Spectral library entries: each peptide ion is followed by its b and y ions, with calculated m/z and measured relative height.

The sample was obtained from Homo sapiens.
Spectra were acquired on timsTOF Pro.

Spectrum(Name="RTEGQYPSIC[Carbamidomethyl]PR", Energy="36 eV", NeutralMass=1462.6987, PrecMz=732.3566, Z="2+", data={572.279: (35, "b5+"), 735.342: (89, "b6+"), 832.395: (94, "b7+"), 1032.511: (100, "b9+"), 1077.515: (89, "y9+"), 1307.605: (83, "y11+")})

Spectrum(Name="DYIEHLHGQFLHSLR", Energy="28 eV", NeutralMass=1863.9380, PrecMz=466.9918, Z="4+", data={279.098: (40, "b2+"), 288.203: (40, "y2+"), 375.235: (42, "y3+"), 392.182: (20, "b3+"), 479.267: (52, "y8++"), 512.294: (83, "y4+"), 547.257: (62, "b9++"), 547.796: (100, "y9++"), 604.338: (63, "y10++"), 625.378: (52, "y5+"), 672.868: (59, "y11++"), 737.389: (45, "y12++"), 772.446: (46, "y6+"), 789.378: (45, "b13++"), 900.505: (44, "y7+"), 908.426: (12, "b7+"), 957.526: (47, "y8+"), 1093.506: (38, "b9+"), 1094.585: (32, "y9+"), 1207.669: (17, "y10+"), 1344.728: (27, "y11+")})

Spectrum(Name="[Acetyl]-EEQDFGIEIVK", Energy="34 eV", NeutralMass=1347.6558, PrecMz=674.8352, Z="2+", data={488.308: (100, "y4+"), 601.392: (90, "y5+"), 748.278: (77, "b6+"), 861.362: (76, "b7+"), 920.509: (89, "y8+"), 1202.558: (56, "b10+")})

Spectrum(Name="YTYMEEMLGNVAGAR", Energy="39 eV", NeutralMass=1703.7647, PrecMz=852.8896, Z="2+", data={246.156: (54, "y2+"), 265.118: (44, "b2+"), 303.178: (64, "y3+"), 428.182: (68, "b3+"), 473.283: (19, "y5+"), 559.222: (52, "b4+"), 587.326: (100, "y6+"), 644.347: (97, "y7+"), 757.432: (83, "y8+"), 817.307: (47, "b6+"), 888.472: (62, "y9+"), 948.348: (18, "b7+"), 1017.515: (60, "y10+"), 1061.432: (42, "b8+"), 1146.557: (72, "y11+"), 1277.598: (42, "y12+")})

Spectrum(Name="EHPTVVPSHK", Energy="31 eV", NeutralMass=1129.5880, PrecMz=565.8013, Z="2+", data={267.109: (72, "b2+"), 364.162: (38, "b3+"), 468.257: (59, "y4+"), 567.325: (41, "y5+"), 663.346: (48, "b6+"), 666.393: (80, "y6+"), 767.441: (18, "y7+"), 864.494: (100, "y8+"), 984.490: (40, "b9+")})

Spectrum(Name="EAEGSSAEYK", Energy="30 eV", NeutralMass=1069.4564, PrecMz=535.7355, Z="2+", data={310.176: (36, "y2+"), 439.219: (34, "y3+"), 561.215: (100, "b6+"), 597.288: (66, "y5+"), 684.320: (7, "y6+"), 741.341: (66, "y7+"), 870.384: (46, "y8+")})

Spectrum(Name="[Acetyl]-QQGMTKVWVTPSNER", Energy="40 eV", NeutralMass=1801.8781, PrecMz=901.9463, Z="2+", data={304.162: (61, "y2+"), 418.204: (68, "y3+"), 505.237: (54, "y4+"), 602.289: (96, "y5+"), 703.337: (88, "y6+"), 1001.487: (64, "b8+"), 1087.553: (90, "y9+"), 1201.603: (64, "b10+"), 1298.656: (100, "b11+"), 1385.688: (37, "b12+")})

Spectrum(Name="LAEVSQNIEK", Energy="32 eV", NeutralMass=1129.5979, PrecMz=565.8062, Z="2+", data={314.171: (48, "b3+"), 413.239: (53, "b4+"), 503.282: (44, "y4+"), 631.341: (81, "y5+"), 718.373: (100, "y6+"), 817.441: (71, "y7+"), 946.484: (57, "y8+"), 1017.521: (43, "y9+")})

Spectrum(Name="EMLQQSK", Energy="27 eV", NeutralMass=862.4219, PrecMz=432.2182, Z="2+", data={234.145: (19, "y2+"), 261.090: (22, "b2+"), 362.203: (19, "y3+"), 374.174: (16, "b3+"), 490.262: (32, "y4+"), 502.233: (16, "b4+"), 603.346: (100, "y5+"), 734.387: (20, "y6+")})

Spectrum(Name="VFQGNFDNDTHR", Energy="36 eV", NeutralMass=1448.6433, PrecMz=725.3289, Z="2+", data={413.226: (100, "y3+"), 642.295: (85, "y5+"), 757.322: (95, "y6+"), 904.391: (38, "y7+"), 1018.434: (26, "y8+"), 1075.455: (49, "y9+"), 1203.514: (45, "y10+")})